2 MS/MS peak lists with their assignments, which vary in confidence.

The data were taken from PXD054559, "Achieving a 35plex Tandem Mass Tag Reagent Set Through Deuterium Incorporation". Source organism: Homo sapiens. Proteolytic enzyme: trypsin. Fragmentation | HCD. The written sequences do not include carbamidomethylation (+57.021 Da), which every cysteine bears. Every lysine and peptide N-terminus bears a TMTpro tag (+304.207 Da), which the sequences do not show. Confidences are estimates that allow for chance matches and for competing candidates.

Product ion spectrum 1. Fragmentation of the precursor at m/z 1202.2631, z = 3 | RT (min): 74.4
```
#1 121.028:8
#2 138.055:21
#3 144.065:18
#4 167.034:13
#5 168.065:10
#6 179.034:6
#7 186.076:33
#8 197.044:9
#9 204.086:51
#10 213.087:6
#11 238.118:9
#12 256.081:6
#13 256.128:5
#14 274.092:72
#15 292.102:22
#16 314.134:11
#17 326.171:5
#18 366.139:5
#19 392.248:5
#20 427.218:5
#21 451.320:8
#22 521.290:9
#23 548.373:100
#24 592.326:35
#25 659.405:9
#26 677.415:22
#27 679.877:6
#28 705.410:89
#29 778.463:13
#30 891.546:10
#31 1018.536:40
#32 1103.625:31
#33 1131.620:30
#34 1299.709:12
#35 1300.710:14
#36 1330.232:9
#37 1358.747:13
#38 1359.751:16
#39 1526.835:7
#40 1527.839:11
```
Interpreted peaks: nothing assigned
Best hit: no confident match

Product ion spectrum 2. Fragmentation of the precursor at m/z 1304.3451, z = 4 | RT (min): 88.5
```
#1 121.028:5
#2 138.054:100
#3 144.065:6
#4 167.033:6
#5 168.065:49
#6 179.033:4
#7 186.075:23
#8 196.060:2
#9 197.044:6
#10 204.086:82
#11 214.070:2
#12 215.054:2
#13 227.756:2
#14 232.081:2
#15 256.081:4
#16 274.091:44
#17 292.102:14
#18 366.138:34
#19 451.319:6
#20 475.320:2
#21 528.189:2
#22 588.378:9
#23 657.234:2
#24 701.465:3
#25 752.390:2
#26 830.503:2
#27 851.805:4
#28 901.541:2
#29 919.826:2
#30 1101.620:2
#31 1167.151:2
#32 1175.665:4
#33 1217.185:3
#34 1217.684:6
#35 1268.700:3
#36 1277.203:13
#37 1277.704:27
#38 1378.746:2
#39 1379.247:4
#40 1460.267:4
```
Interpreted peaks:
mz,ion
451.32,y1 +K
588.38,y2 +H
701.47,y3 +I
830.50,y4 +E
901.54,y5 +A
1101.62,y7 +AE
475.32,b2 +GL
138.05,HexNAc fragment oxonium
144.07,HexNAc fragment oxonium
168.07,HexNAc-2H2O oxonium
186.08,HexNAc-H2O oxonium
204.09,HexNAc oxonium
366.14,HexHexNAc oxonium
528.19,Hex2HexNAc oxonium
851.81,Y1^3+
1175.67,Y0^2+
1277.20,Y1^2+
1378.75,Y2^2+
1277.70,Y1^2+ iso1
1379.25,Y2^2+ iso1
Best hit: GLGFNLTELAEAEIHK plus an N-glycan near 2864 Da; its composition is open - 90%